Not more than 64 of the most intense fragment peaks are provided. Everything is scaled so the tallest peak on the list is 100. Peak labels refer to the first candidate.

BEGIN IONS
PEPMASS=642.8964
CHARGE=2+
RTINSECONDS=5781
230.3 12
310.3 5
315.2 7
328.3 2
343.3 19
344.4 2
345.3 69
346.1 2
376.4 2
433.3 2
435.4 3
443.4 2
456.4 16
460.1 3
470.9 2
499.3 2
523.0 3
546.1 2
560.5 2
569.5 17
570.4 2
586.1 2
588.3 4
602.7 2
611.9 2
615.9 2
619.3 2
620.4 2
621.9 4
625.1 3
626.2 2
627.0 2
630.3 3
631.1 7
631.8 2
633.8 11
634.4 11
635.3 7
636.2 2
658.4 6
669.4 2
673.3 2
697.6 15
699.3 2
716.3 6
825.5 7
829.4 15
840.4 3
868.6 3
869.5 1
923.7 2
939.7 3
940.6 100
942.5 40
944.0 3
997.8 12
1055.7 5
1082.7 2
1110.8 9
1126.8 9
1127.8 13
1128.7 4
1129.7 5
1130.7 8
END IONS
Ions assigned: {"940.6": "b6", "345.3": "y3", "942.5": "y8", "343.3": "b1", "569.5": "b3", "456.4": "b2", "829.4": "y7", "697.6": "b4", "997.8": "b7", "633.8": "precursor-H2O^2", "1110.8": "b8", "825.5": "b5", "315.2": "a1", "716.3": "y6", "588.3": "y5", "699.3": "y6-NH3"}
Possible identities: {"(tmt)-LLLQQDGIR": "high, 99%"}
PTMs: a TMT 6/10/11-plex tag on the N-terminus
Elemental formula: C54[13C]4H102N15[15N]O16
Precursor mass error: +1.4 ppm
Explained intensity: 67%
Bonds covered: 8 of 8
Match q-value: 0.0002
Source protein: Uncharacterized protein (PAPYR_1220, A0ABQ8UU40)
Order not shown by the fragments: none

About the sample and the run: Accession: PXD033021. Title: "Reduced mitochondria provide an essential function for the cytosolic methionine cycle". Material from Paratrimastix pyriformis was analysed. Conditions of this sample: material: cells; tmt channels: differential centrifugation subcellular fractions (LOPIT). Proteins were digested with trypsin. Mass spectrometer Orbitrap Fusion, fragmentation CID. Expect fragment mass errors of up to 0.5 m/z.